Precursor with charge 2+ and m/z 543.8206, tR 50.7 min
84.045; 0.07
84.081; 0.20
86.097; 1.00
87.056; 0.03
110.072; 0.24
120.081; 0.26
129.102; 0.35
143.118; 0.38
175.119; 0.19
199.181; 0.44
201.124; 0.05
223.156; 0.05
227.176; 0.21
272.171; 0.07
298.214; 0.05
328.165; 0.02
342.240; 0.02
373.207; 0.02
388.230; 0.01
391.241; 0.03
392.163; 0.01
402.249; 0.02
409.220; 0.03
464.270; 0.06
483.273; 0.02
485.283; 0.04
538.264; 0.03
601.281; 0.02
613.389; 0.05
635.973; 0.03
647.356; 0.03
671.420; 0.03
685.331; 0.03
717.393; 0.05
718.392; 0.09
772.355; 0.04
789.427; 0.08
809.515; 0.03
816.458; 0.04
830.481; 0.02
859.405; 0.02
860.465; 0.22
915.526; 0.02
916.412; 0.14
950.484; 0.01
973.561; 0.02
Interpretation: LLAAAQQMLK [99%]
Formula: C48H87N13O13S
Theoretical neutral mass: 1085.6267 Da
Measured neutral mass: 1085.627 Da
Order taken from the database: M8-K10
Annotated peaks:
84.045; 0.07 (immonium Q-NH3)
84.081; 0.20 (immonium K-NH3)
86.097; 1.00 (immonium L/I)
87.056; 0.03 (unknown)
110.072; 0.24 (unknown)
120.081; 0.26 (unknown)
129.102; 0.35 (y1-H2O)
143.118; 0.38 (unknown)
175.119; 0.19 (unknown)
199.181; 0.44 (a2)
201.124; 0.05 (unknown)
223.156; 0.05 (unknown)
227.176; 0.21 (b2)
272.171; 0.07 (unknown)
298.214; 0.05 (b3)
328.165; 0.02 (AQQ internal)
342.240; 0.02 (unknown)
373.207; 0.02 (unknown)
388.230; 0.01 (unknown)
391.241; 0.03 (y3)
392.163; 0.01 (unknown)
402.249; 0.02 (unknown)
409.220; 0.03 (unknown)
464.270; 0.06 (unknown)
483.273; 0.02 (unknown)
485.283; 0.04 (unknown)
538.264; 0.03 (unknown)
601.281; 0.02 (unknown)
613.389; 0.05 (unknown)
635.973; 0.03 (unknown)
647.356; 0.03 (y5)
671.420; 0.03 (unknown)
685.331; 0.03 (unknown)
717.393; 0.05 (unknown)
718.392; 0.09 (y6)
772.355; 0.04 (unknown)
789.427; 0.08 (y7)
809.515; 0.03 (unknown)
816.458; 0.04 (unknown)
830.481; 0.02 (unknown)
859.405; 0.02 (unknown)
860.465; 0.22 (y8)
915.526; 0.02 (unknown)
916.412; 0.14 (unknown)
950.484; 0.01 (unknown)
973.561; 0.02 (y9)
Probable co-eluting peptide: VAVVESVIGGR (2+, m/z 543.32): 175.12: y1, 402.25: y4, 717.39: y7, 816.46: y8, 915.53: y9

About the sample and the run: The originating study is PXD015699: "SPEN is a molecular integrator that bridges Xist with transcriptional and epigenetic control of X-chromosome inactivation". This sample is of Mus musculus origin. Recorded for this sample: material: nuclear extract; extract: GFP-trap immunoprecipitate. The proteins had been digested by trypsin. Which instrument and fragmentation? Q Exactive HF-X and HCD.